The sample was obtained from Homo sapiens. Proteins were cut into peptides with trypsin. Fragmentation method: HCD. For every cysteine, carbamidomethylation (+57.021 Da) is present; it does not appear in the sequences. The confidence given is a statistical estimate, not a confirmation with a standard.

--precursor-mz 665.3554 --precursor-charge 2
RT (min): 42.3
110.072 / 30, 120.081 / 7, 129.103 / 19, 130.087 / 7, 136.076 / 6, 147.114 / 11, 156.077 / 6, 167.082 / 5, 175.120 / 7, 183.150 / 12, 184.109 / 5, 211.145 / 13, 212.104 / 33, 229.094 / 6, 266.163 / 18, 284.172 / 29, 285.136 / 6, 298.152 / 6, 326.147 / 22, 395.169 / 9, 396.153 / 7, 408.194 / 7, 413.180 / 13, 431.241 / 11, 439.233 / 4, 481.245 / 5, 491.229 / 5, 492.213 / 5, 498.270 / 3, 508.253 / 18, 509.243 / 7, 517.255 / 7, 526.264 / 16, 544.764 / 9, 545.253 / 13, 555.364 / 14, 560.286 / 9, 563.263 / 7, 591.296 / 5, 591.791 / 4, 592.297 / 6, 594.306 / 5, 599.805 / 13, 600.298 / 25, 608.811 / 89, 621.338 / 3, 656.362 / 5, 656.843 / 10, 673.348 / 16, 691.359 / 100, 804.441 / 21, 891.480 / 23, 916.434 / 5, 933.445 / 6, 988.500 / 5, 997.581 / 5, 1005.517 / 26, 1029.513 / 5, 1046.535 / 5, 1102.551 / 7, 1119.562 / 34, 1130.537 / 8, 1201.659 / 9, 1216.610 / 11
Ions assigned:
691.359 → y5
608.811 → y10²⁺
1119.562 → y9
212.104 → internal-PN
110.072 → imm(H)
284.172 → y2
1005.517 → y8
600.298 → y10-NH3²⁺
891.480 → y7
326.147 → internal-PNN
804.441 → y6
129.103 → y1-H2O
266.163 → y2-H2O
508.253 → b5-H2O
526.264 → b5
413.180 → internal-PNNS
211.145 → b2
545.253 → internal-PYFH
599.805 → y10-H2O²⁺
183.150 → a2
431.241 → y3
1216.610 → y10
147.114 → y1
656.843 → p-NH3²⁺
560.286 → y9²⁺
408.194 → internal-PYF
120.081 → imm(F)
130.087 → y1-NH3
509.243 → b5-NH3
285.136 → internal-FH
592.297 → b10²⁺
229.094 → internal-NN
136.076 → imm(Y)
988.500 → y8-NH3
1046.535 → b9
594.306 → y4
184.109 → internal-PN-CO
1029.513 → b9-NH3
439.233 → b4
621.338 → b6-H2O
498.270 → a5
Suggested sequence: IPNNSLPYFHK
Confidence in the match: 0.99
Modifications: none; Bonds covered: 10 of 10; Protein: Signal peptide peptidase-like 2B (SPPL2B, Q8TCT7); Position in protein: 281-291; Species: Homo sapiens